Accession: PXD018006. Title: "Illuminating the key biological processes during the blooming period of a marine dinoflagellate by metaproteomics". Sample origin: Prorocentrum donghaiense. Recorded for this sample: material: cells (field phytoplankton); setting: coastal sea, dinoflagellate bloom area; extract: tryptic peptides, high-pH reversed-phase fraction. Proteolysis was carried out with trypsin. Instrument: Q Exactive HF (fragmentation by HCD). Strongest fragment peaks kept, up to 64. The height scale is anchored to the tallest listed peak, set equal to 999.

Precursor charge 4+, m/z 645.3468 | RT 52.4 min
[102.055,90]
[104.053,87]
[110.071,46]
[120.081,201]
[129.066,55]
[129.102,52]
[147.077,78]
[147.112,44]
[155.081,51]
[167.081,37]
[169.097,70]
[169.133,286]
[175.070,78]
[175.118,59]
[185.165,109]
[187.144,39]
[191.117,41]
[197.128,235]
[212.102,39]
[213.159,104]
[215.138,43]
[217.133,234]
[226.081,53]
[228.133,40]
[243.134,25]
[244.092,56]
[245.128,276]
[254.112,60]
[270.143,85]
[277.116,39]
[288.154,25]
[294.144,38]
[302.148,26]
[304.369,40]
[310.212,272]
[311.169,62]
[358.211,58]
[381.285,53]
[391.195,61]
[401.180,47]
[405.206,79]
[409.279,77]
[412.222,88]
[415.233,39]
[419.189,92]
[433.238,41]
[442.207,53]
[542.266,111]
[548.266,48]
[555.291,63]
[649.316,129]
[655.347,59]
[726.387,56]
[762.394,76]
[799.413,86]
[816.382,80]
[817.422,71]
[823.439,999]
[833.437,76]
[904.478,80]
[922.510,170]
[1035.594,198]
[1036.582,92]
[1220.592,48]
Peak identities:
- imm E, 102.06
- imm H, 110.07
- imm F, 120.08
- a2, 147.08
- b2, 175.07
- y1, 175.12
- b3-H2O, 254.11
- int. GPF, 302.15
- int. PVL, 310.21
- int. NPV, 311.17
- int. PFI, 358.21
- a4, 391.20
- b4-H2O, 401.18
- y3, 405.21
- int. PVLV, 409.28
- y7^2, 412.22
- int. PFIG, 415.23
- b4, 419.19
- y4, 542.27
- y5, 655.35
- y6, 726.39
- y7, 823.44
- y8, 922.51
- y9, 1035.59
Candidate sequences:
1. SSPFIGPFGTIENPVLVPAIHTER: probable
Modifications: none
Molecular formula: C119H184N30O34
Calculated mass: 2577.3591 Da
Matched intensity: 49%
Cleavages seen: 10 of 23
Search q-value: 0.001